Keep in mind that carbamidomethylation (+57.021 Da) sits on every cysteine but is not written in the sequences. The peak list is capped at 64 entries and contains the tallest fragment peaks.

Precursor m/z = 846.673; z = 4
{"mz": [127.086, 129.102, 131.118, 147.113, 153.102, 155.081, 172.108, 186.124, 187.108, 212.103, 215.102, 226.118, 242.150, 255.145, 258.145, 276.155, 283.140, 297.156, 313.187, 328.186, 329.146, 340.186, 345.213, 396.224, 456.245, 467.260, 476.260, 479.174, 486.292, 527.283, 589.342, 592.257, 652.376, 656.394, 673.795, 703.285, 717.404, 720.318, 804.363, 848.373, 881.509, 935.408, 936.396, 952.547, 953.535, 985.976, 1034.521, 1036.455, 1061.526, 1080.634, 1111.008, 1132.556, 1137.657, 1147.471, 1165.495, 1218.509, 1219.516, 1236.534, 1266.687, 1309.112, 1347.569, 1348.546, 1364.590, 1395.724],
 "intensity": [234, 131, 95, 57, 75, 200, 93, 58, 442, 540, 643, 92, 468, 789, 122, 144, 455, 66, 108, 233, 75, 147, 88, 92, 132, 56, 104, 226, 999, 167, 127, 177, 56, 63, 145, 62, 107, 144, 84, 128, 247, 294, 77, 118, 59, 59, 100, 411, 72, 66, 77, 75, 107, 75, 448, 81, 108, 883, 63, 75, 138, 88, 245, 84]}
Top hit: GPGAPGLAHLQESQAGSDTDVEEGKAPQAVPLEK
Estimated probability: 0.90
Protein: Mediator of DNA damage checkpoint protein 1 (MDC1, Q14676)
Location: 360-393
Order not shown by the fragments: G1-P2, P5-E23, P27-Q28, A29-V30, P31-L32
Ions assigned: 147.113 y1 | 276.155 y2 | 486.292 y4 | 656.394 y6 | 881.509 y8 | 952.547 y9 | 1080.634 y10 | 1137.657 y11 | 1034.521 y30 3+ | 155.081 b2 | 212.103 b3 | 283.140 b4 | 129.102 y1-H2O | 258.145 y2-H2O | 127.086 a2 | 255.145 a4 | 226.118 int PGA | 242.150 int GLA | 297.156 int APQ | 340.186 int PLE | 396.224 int PQAV | 476.260 int PGLAH | 589.342 int PGLAHL

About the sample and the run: organism=Homo sapiens. Proteolysis: trypsin. Ion dissociation was performed by HCD.